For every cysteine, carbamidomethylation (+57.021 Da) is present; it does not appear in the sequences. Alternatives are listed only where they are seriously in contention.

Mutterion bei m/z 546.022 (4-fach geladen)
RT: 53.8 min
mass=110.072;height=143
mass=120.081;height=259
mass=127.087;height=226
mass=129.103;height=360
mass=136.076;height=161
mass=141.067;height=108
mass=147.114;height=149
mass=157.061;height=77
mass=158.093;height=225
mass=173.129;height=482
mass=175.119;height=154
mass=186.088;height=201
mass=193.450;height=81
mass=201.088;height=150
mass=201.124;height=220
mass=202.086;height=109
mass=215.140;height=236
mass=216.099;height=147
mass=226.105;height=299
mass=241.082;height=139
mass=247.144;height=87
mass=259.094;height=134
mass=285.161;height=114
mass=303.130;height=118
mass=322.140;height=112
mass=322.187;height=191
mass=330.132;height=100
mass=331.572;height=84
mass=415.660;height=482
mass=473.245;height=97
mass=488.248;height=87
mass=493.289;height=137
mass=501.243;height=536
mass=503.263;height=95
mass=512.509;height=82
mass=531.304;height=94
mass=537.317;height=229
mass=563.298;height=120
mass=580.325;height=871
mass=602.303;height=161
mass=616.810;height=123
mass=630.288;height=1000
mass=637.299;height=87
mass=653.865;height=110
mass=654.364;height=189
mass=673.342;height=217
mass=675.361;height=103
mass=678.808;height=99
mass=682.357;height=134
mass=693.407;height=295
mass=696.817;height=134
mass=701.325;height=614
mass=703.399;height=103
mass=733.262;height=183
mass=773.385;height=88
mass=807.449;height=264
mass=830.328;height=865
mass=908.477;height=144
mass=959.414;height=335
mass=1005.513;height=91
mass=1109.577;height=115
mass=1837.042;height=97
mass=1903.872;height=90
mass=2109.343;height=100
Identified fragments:
175.119	y1 +R
322.187	y2 +F
493.289	y3 +K[+43.0058]
247.144	y3++
580.325	y4 +S
693.407	y5 +L
807.449	y6 +N
1109.577	y9 +SNT
501.243	b4
630.288	b5 +E
701.325	b6 +A
959.414	b8 +EE
158.093	y1-NH3
563.298	y4-NH3
1005.513	y8-NH3
503.263	y8-NH3++
678.808	b12-H2O++
173.129	internal-LS-CO
201.088	internal-EA
201.124	internal-LS
216.099	internal-QS
241.082	internal-EE-H2O
259.094	internal-EE
303.130	internal-SNT
330.132	internal-EEA
120.081	imm F
First choice: RQSEEAEELSNTNLSK[+43.0058]FR
Probability: 90%
PTMs: carbamylation on K16
Theoretical neutral mass: 2180.0458 Da
Explained intensity: 52%
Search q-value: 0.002
Neutral mass: 2180.059 Da
Order taken from the database: R1-E4, S10-T12

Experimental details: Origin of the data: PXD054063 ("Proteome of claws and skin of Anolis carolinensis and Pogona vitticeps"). The study covers Anolis carolinensis and Pogona vitticeps. Protein cleavage by trypsin. Acquisition details: instrument Orbitrap Exploris 480, fragmentation HCD.